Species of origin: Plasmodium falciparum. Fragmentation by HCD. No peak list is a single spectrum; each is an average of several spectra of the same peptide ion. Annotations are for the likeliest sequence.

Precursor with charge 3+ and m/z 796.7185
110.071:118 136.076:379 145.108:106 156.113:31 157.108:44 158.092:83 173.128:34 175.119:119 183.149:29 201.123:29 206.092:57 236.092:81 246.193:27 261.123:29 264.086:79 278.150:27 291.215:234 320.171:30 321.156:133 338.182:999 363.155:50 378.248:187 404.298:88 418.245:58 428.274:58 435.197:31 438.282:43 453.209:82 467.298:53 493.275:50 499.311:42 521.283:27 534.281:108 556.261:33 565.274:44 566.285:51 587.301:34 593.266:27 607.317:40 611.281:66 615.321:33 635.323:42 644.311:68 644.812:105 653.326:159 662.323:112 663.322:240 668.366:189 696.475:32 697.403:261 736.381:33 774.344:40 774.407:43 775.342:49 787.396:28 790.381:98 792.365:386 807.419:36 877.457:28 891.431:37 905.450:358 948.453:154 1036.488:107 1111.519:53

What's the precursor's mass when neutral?
Using (m/z − 1.00728) × 3, the mass is 2387.134 Da.

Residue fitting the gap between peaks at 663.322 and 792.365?
They sit 129.043 apart, and that matches glutamate (E) (residue mass 129.043).

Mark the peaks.
y1 +R (175.119), y2 +Y (338.182), y3 +D (453.209), y5 +SI (653.326), y6 +H (790.381), y7 +T (891.431), y8 +G (948.453), y9 +Y (1111.519), y9(2+) (556.261), b3 +(+144.10)-QFN (534.281), b4 +E (663.322), b5 +E (792.365), b6 +L (905.450), b7 +M (1036.488), y1-18 (157.108), y1-17 (158.092), y2-18 (320.171), y2-17 (321.156), y3-18 (435.197), y10-18(2+) (611.281), b5-17 (775.342), a4 (635.323), a6 (877.457), int SI-28 (173.128), int SI (201.123), imm(H) (110.071), imm(Y) (136.076), whole tag (145.108)

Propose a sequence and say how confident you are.
(+144.10)-QFNEELMIQYGTHSIDYR, probability 99%